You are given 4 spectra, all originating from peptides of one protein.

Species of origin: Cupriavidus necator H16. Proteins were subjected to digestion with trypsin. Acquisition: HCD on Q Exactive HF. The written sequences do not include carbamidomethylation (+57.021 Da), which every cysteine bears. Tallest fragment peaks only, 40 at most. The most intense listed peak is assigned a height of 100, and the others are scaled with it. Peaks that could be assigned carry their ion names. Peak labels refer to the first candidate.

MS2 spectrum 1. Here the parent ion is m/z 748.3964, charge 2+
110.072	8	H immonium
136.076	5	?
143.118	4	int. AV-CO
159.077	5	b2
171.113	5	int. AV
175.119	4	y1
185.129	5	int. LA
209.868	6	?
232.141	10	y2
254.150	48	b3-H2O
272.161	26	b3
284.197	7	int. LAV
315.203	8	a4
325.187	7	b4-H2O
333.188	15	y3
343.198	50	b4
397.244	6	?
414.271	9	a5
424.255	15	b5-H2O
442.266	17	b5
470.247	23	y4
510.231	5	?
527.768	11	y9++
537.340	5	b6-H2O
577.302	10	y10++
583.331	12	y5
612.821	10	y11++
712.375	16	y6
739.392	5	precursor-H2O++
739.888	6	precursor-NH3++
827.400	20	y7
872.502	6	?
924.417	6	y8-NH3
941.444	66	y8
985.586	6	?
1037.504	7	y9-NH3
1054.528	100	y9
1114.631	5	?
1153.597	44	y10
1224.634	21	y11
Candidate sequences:
1) GTLAVLNDEIHTGR [almost certain, 99%]

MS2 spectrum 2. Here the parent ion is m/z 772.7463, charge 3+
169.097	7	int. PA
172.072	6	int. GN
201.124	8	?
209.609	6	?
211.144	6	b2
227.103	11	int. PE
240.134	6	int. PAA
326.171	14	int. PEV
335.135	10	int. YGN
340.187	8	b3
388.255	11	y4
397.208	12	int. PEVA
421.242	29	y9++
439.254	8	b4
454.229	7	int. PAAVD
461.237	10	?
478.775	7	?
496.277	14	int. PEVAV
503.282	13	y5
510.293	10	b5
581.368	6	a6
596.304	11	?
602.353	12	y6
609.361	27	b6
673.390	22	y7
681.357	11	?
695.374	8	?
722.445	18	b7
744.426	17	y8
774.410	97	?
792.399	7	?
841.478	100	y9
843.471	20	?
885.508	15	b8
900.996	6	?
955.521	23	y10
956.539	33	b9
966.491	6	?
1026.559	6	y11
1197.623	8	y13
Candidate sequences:
1) LPEVAVLYAYGNANPAAVDAAVK [almost certain, 99%]

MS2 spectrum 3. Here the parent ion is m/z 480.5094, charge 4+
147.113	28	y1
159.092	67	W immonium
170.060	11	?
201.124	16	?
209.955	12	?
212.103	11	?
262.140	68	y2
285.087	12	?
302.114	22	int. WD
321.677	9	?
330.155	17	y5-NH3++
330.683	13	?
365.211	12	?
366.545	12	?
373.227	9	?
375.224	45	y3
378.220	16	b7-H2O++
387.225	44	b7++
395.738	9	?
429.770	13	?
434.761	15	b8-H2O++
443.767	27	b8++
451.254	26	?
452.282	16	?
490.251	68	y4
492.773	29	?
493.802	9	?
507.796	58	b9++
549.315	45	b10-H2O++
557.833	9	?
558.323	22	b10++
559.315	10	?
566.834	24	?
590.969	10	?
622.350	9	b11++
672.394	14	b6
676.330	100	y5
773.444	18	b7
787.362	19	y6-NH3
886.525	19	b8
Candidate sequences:
1) LPARPHTLQTQWDIDK [almost certain, 99%]

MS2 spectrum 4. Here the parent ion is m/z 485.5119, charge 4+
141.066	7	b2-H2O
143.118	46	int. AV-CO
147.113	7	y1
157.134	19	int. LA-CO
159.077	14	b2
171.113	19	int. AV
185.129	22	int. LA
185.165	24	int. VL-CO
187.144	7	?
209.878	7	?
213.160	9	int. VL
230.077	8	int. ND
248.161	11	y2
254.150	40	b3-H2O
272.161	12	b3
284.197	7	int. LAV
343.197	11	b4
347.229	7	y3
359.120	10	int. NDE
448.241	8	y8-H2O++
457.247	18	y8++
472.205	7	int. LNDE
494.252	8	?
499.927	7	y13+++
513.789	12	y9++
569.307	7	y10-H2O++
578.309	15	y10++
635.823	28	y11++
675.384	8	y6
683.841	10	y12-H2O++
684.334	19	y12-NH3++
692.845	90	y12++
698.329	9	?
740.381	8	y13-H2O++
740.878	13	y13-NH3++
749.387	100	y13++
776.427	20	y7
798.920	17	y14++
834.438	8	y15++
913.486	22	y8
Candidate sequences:
1) GTLAVLNDEIHTGRDVTK [almost certain, 99%]

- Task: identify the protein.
  Asparaginase (ansA, Q0KAG0).

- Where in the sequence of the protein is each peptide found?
  GTLAVLNDEIHTGR (194-207), GTLAVLNDEIHTGRDVTK (194-211), LPARPHTLQTQWDIDK (240-255), LPEVAVLYAYGNANPAAVDAAVK (259-281).

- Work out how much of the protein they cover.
  15% coverage, from 57 of 374 residues.